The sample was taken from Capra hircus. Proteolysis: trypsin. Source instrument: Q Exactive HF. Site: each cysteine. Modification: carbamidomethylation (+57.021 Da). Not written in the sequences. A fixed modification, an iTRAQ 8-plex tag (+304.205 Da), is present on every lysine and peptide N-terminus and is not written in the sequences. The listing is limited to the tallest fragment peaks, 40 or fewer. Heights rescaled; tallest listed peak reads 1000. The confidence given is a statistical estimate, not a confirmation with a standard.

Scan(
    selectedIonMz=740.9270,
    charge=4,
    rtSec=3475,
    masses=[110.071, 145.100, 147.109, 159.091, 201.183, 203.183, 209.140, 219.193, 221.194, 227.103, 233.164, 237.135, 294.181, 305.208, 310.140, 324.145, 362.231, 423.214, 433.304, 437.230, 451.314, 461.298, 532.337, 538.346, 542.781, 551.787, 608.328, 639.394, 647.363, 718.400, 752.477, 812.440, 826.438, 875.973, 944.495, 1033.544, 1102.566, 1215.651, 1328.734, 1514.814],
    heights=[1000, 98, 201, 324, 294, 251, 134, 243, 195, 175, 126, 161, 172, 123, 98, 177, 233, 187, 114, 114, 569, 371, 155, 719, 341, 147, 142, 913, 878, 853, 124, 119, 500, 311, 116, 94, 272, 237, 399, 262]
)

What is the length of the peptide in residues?
Residues: 22.

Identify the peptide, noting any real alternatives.
1. GVADAPETGLLWHVPLTFITSK (probable, 90%)

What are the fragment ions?
m/z 110.071: immonium H
m/z 159.091: immonium W
m/z 209.140: internal-HV-CO
m/z 227.103: internal-PE
m/z 237.135: internal-HV
m/z 324.145: internal-WH
m/z 362.231: b1+
m/z 423.214: internal-WHV
m/z 433.304: a2+
m/z 437.230: internal-LWH
m/z 451.314: y1+
m/z 461.298: b2+
m/z 532.337: b3+
m/z 538.346: y2+
m/z 639.394: y3+
m/z 647.363: b4+
m/z 718.400: b5+
m/z 752.477: y4+
m/z 826.438: b13++
m/z 875.973: b14++
m/z 944.495: b7+
m/z 1102.566: b9+
m/z 1215.651: b10+
m/z 1328.734: b11+
m/z 1514.814: b12+